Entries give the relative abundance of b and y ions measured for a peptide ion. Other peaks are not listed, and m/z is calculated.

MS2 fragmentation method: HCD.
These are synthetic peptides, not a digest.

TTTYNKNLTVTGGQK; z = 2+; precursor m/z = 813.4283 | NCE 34
147.113 ... 49% y1
203.103 ... 30% b2
275.171 ... 10% y2
304.150 ... 10% b3
332.193 ... 27% y3
389.214 ... 73% y4
490.262 ... 100% y5
523.304 ... 11% y10²⁺
580.325 ... 9% y11²⁺
589.330 ... 40% y6
661.857 ... 10% y12²⁺
690.378 ... 51% y7
709.352 ... 9% b6
712.381 ... 18% y13²⁺
803.462 ... 46% y8
823.394 ... 8% b7
917.505 ... 79% y9
1045.600 ... 34% y10
1159.643 ... 46% y11
1322.706 ... 13% y12
1423.754 ... 10% y13

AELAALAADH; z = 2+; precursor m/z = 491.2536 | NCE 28
156.077 ... 24% y1
201.087 ... 100% b2
271.104 ... 20% y2
299.153 ... 2% y6²⁺
314.171 ... 48% b3
334.672 ... 1% y7²⁺
342.141 ... 19% y3
385.208 ... 19% b4
391.214 ... 12% y8²⁺
413.178 ... 46% y4
456.245 ... 11% b5
526.262 ... 44% y5
569.329 ... 4% b6
597.299 ... 81% y6
668.336 ... 80% y7
781.420 ... 54% y8
910.463 ... 1% y9

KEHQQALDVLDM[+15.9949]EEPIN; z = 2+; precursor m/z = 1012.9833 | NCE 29
133.061 ... 4% y1
246.145 ... 10% y2
258.145 ... 2% b2
343.198 ... 100% y3
395.204 ... 5% b3
472.240 ... 7% y4
475.738 ... 2% b8²⁺
523.262 ... 5% b4
525.272 ... 2% b9²⁺
581.814 ... 1% b10²⁺
601.283 ... 1% y5
639.328 ... 7% b11²⁺
651.321 ... 7% b5
712.846 ... 7% b12²⁺
722.358 ... 9% b6
748.318 ... 2% y6
777.367 ... 14% b13²⁺
835.442 ... 15% b7
841.888 ... 32% b14²⁺
863.345 ... 1% y7
890.415 ... 19% b15²⁺
946.957 ... 20% b16²⁺
950.469 ... 15% b8
976.429 ... 2% y8
1049.537 ... 18% b9
1162.621 ... 17% b10
1277.648 ... 11% b11
1424.684 ... 2% b12
1682.769 ... 1% b14

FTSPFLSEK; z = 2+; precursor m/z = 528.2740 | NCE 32
147.113 ... 7% y1
249.123 ... 29% b2
276.155 ... 4% y2
360.700 ... 37% y6²⁺
363.187 ... 28% y3
404.216 ... 11% y7²⁺
433.208 ... 1% b4
476.271 ... 23% y4
623.340 ... 21% y5
720.393 ... 72% y6
807.425 ... 100% y7
908.472 ... 29% y8

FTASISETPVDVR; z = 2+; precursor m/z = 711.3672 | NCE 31
175.119 ... 8% y1
249.123 ... 19% b2
274.187 ... 46% y2
320.160 ... 3% b3
407.193 ... 13% b4
520.277 ... 2% b5
585.336 ... 30% y5
686.383 ... 28% y6
815.426 ... 22% y7
902.458 ... 100% y8
1015.542 ... 23% y9
1102.574 ... 26% y10
1173.611 ... 21% y11
1274.659 ... 1% y12

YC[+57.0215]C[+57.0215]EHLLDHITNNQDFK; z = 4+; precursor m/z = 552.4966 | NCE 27
147.113 ... 24% y1
294.181 ... 63% y2
324.101 ... 12% b2
375.620 ... 9% b5²⁺
409.208 ... 8% y3
432.162 ... 5% b6²⁺
433.704 ... 6% y7²⁺
481.545 ... 9% b11³⁺
490.246 ... 5% y8²⁺
532.271 ... 3% y13³⁺
557.573 ... 12% b13³⁺
558.775 ... 6% y9²⁺
614.747 ... 52% b9²⁺
628.628 ... 41% y15³⁺
638.602 ... 8% b15³⁺
651.310 ... 10% y5
671.289 ... 5% b10²⁺
672.831 ... 8% y11²⁺
681.972 ... 100% y16³⁺
721.813 ... 3% b11²⁺
729.373 ... 17% y12²⁺
750.233 ... 6% b5
765.353 ... 21% y6
778.835 ... 8% b12²⁺
797.902 ... 6% y13²⁺
835.856 ... 3% b13²⁺
862.424 ... 6% y14²⁺
866.400 ... 47% y7
957.399 ... 5% b15²⁺
979.484 ... 5% y8
1091.428 ... 6% b8

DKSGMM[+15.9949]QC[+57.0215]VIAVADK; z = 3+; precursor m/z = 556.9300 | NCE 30
147.113 ... 17% y1
244.129 ... 17% b2
262.140 ... 17% y2
308.687 ... 3% y6²⁺
331.161 ... 2% b3
333.177 ... 35% y3
333.633 ... 10% b6²⁺
388.183 ... 3% b4
397.662 ... 12% b7²⁺
432.245 ... 26% y4
477.678 ... 12% b8²⁺
503.282 ... 62% y5
519.223 ... 19% b5
616.366 ... 100% y6
666.259 ... 12% b6
713.330 ... 7% y13²⁺
715.435 ... 37% y7
794.317 ... 11% b7
875.466 ... 19% y8
954.348 ... 12% b8
1003.524 ... 6% y9
1053.416 ... 9% b9

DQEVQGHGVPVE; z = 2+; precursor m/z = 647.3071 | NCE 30
148.060 ... 14% y1
244.093 ... 32% b2
247.129 ... 9% y2
344.182 ... 100% y3
373.135 ... 28% b3
472.204 ... 8% b4
475.720 ... 10% b9²⁺
524.246 ... 11% b10²⁺
600.262 ... 4% b5
694.352 ... 6% y7
794.343 ... 6% b7
822.410 ... 8% y8
851.364 ... 29% b8
921.479 ... 10% y9
950.433 ... 96% b9
1050.521 ... 13% y10
1146.554 ... 6% b11

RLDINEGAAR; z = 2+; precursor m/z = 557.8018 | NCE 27
175.119 ... 55% y1
246.156 ... 1% y2
270.192 ... 12% b2
371.198 ... 3% b6²⁺
374.215 ... 57% y4
385.219 ... 100% b3
399.709 ... 10% b7²⁺
435.227 ... 8% b8²⁺
498.303 ... 8% b4
503.257 ... 2% y5
612.346 ... 10% b5
617.300 ... 13% y6
730.384 ... 98% y7
741.389 ... 43% b6
798.410 ... 14% b7
845.411 ... 19% y8
869.448 ... 29% b8
940.485 ... 43% b9
958.495 ... 39% y9

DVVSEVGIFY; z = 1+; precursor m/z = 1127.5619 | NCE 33
182.081 ... 4% y1
215.103 ... 92% b2
314.171 ... 100% b3
329.150 ... 42% y2
401.203 ... 30% b4
530.246 ... 48% b5
598.324 ... 6% y5
629.314 ... 19% b6
686.336 ... 51% b7
799.420 ... 5% b8

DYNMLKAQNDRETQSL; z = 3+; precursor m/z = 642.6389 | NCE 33
132.102 ... 100% y1
219.134 ... 77% y2
279.098 ... 40% b2
393.140 ... 80% b3
448.240 ... 6% y4
524.181 ... 17% b4
645.326 ... 17% y11²⁺
701.868 ... 11% y12²⁺
733.384 ... 6% y6
790.362 ... 9% b13²⁺
824.410 ... 17% y14²⁺
854.391 ... 17% b14²⁺
962.454 ... 9% y8
1090.512 ... 6% y9
1161.549 ... 20% y10
1289.644 ... 6% y11

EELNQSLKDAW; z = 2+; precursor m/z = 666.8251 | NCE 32
205.097 ... 100% y1
259.092 ... 92% b2
276.134 ... 19% y2
372.177 ... 9% b3
391.161 ... 3% y3
486.219 ... 8% b4
519.256 ... 68% y4
529.262 ... 5% b9²⁺
614.278 ... 5% b5
632.340 ... 31% y5
719.372 ... 51% y6
814.394 ... 3% b7
847.431 ... 18% y7
961.474 ... 36% y8
1057.516 ... 25% b9
1074.558 ... 19% y9
1128.553 ... 24% b10

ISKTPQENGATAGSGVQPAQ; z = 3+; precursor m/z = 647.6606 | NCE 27
147.076 ... 90% y1
201.123 ... 2% b2
218.114 ... 16% y2
315.166 ... 100% y3
329.218 ... 4% b3
430.266 ... 7% b4
443.225 ... 4% y4
478.246 ... 1% b9²⁺
513.764 ... 2% b10²⁺
542.293 ... 2% y5
564.288 ... 2% b11²⁺
599.315 ... 2% y6
628.318 ... 3% b13²⁺
655.377 ... 2% b6
671.833 ... 1% b14²⁺
686.347 ... 3% y7
700.344 ... 11% b15²⁺
743.368 ... 4% y8
749.878 ... 10% b16²⁺
813.908 ... 19% b17²⁺
814.405 ... 17% y9
862.434 ... 2% b18²⁺
897.953 ... 6% b19²⁺
898.463 ... 8% b8
915.453 ... 2% y10
1026.521 ... 3% b10
1127.569 ... 3% b11
1399.681 ... 2% b15
1498.750 ... 5% b16

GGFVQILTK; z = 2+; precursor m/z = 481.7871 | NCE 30
115.050 ... 7% b2
147.113 ... 17% y1
248.160 ... 41% y2
262.119 ... 55% b3
351.231 ... 9% y6²⁺
361.187 ... 9% b4
361.245 ... 32% y3
424.766 ... 9% y7²⁺
474.329 ... 33% y4
489.246 ... 3% b5
602.387 ... 100% y5
701.456 ... 100% y6
848.524 ... 11% y7